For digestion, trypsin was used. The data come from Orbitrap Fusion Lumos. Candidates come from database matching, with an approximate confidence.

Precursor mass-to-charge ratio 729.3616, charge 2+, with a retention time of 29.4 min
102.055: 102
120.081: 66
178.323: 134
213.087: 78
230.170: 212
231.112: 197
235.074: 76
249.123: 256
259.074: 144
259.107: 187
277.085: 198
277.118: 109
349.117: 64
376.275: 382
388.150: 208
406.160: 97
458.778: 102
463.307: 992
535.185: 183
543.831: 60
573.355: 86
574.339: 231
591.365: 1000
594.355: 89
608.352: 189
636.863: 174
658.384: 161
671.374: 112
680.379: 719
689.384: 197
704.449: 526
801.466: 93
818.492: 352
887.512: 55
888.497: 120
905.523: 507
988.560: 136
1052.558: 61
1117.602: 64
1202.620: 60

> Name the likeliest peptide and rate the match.
* EFEM[+15.9949]SNLQSK[+229.1629], 0.99

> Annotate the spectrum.
| m/z | ion |
|---|---|
| 376.275 | y1 |
| 463.307 | y2 |
| 591.365 | y3 |
| 704.449 | y4 |
| 818.492 | y5 |
| 905.523 | y6 |
| 1052.558 | y7 |
| 277.118 | b2 |
| 406.160 | b3 |
| 573.355 | y3-H2O |
| 574.339 | y3-NH3 |
| 801.466 | y5-NH3 |
| 887.512 | y6-H2O |
| 888.497 | y6-NH3 |
| 988.560 | y7-CH4SO |
| 1117.602 | y8-CH4SO |
| 259.107 | b2-H2O |
| 388.150 | b3-H2O |
| 535.185 | b4-H2O |
| 102.055 | a1 |
| 249.123 | a2 |
| 235.074 | internal-M[+15.9949]S |
| 259.074 | internal-EM[+15.9949]-H2O |
| 277.085 | internal-EM[+15.9949] |
| 349.117 | internal-M[+15.9949]SN |
| 120.081 | imm(F) |
| 230.170 | tag ion |

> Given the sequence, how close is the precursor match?
Calculated m/z 729.3608 implies an error of +1.1 ppm.

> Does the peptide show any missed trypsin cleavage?
No missed sites.

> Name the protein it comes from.
Myosin-2 (Myh2, G3UW82), residues 1091 to 1100; it is shared, with other genes numbering 2.